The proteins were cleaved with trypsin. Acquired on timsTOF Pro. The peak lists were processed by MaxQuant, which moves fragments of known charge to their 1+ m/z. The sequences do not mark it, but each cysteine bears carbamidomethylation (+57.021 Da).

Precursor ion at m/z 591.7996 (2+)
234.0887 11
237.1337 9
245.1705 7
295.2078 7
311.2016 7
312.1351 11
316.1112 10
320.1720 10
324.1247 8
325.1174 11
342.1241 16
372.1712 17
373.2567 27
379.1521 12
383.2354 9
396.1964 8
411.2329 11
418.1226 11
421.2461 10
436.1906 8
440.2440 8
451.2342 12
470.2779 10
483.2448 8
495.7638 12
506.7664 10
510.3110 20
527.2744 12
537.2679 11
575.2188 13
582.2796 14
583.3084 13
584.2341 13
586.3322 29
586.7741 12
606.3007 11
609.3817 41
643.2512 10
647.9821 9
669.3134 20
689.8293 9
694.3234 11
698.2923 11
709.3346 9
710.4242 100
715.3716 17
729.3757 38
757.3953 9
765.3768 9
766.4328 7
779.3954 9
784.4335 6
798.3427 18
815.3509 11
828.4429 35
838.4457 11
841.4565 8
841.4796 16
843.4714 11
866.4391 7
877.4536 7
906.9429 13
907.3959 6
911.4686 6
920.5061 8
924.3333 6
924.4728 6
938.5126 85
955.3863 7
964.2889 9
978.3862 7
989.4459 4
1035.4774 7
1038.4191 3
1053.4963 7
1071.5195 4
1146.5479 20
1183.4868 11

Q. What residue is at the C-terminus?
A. Arginine [R].

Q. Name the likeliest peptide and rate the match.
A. EDPMTVHVVR, near certain, 99%

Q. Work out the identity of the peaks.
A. 324.12 b3-H2O | 342.12 b3 | 373.26 y3 | 421.25 y7²⁺ | 510.31 y4 | 527.27 y9²⁺ | 609.38 y5 | 710.42 y6 | 841.48 y7 | 920.51 y8-H2O | 938.51 y8

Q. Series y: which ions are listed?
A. y3, y4, y5, y6, y7, y8 and y9.

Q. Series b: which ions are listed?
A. b3.

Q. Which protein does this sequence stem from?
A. Palmitoyltransferase ZDHHC19 (Zdhhc19, Q810M5), residues 94 to 103.